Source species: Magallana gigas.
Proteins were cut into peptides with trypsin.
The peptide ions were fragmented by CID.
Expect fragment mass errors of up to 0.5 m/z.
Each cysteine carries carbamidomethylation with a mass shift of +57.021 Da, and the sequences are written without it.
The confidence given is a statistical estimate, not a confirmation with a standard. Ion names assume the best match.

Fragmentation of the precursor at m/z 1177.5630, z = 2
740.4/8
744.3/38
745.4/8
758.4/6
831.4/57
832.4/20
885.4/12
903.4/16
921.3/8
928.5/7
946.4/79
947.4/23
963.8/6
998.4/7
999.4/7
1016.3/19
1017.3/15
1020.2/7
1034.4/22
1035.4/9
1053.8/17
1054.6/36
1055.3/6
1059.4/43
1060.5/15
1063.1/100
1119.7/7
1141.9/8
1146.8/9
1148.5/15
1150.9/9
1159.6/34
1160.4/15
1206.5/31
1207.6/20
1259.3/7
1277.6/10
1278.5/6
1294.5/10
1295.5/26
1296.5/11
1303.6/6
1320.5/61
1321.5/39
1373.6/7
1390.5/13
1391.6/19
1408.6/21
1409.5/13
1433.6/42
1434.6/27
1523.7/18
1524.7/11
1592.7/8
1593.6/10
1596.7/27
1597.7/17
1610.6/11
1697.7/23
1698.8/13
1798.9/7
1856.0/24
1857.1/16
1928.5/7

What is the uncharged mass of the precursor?
That works out to 2353.111 Da: (m/z − 1.00728) × 2.

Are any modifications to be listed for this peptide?
Negative.

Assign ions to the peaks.
744.3	y7
831.4	y8
946.4	y9
1059.4	y10
1206.5	y11
1320.5	y12
1433.6	y13
1596.7	y14
1697.7	y15
1798.9	y16
963.8	y18^2+
1063.1	y20^2+
758.4	b8
921.3	b9
1034.4	b10
1148.5	b11
1295.5	b12
1408.6	b13
1523.7	b14
1610.6	b15
1303.6	y12-NH3
740.4	b8-H2O
903.4	b9-H2O
1016.3	b10-H2O
1390.5	b13-H2O
1391.6	b13-NH3
1592.7	b15-H2O
1593.6	b15-NH3
745.4	y7 isotope
832.4	y8 isotope
947.4	y9 isotope
1035.4	b10 isotope
1060.5	y10 isotope
1207.6	y11 isotope
1296.5	b12 isotope
1321.5	y12 isotope
1409.5	b13 isotope
1434.6	y13 isotope
1524.7	b14 isotope
1597.7	y14 isotope
1698.8	y15 isotope

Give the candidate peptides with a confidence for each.
DNPTAGTTYLNFIDSPNTDAVK
Est. probability: 0.99
Alternative assignments: n/a

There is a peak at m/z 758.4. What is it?
The peak at m/z 758.4 is assigned to b8, which represents the first 8 residues (DNPTAGTT), charge 1+.

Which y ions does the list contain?
y7, y8, y9, y10, y11, y12, y13, y14, y15, y16, y18 and y20.